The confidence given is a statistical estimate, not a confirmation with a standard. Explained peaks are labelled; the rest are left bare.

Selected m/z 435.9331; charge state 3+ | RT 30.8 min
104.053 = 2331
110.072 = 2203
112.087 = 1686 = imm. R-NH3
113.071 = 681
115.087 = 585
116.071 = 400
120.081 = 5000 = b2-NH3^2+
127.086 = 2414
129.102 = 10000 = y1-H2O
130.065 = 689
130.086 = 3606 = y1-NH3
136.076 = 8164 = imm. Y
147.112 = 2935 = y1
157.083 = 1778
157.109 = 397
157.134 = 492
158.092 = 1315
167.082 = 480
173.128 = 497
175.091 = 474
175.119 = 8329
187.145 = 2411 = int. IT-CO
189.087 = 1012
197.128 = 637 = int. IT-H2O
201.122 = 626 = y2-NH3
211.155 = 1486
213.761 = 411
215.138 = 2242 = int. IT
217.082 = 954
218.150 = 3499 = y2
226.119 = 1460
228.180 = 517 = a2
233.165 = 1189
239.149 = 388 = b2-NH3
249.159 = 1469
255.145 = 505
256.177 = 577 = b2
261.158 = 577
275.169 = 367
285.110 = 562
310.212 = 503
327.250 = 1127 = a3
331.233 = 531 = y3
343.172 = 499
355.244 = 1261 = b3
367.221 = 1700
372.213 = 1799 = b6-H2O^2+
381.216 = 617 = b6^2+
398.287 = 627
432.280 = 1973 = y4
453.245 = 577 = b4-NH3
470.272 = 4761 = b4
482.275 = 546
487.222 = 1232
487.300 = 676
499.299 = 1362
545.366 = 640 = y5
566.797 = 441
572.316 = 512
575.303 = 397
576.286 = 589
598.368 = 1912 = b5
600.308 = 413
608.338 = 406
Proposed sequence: RVVDKYITLAK
Confidence: 99%
Mods: none; Theoretical neutral mass: 1304.7816 Da; Matched intensity: 57%; Bond coverage: 9 of 10; Observed mass: 1304.777 Da

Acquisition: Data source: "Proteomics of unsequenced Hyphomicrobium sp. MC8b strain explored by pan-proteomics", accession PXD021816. This sample is of Hyphomicrobium sp. MC8b origin. Sample details: strain: MC8b; material: cells; medium: mineral minimal medium; time: exponential phase; genome: PRJEB40967. The protein sample was treated with trypsin for digestion. What were the spectra measured on? Q Exactive HF.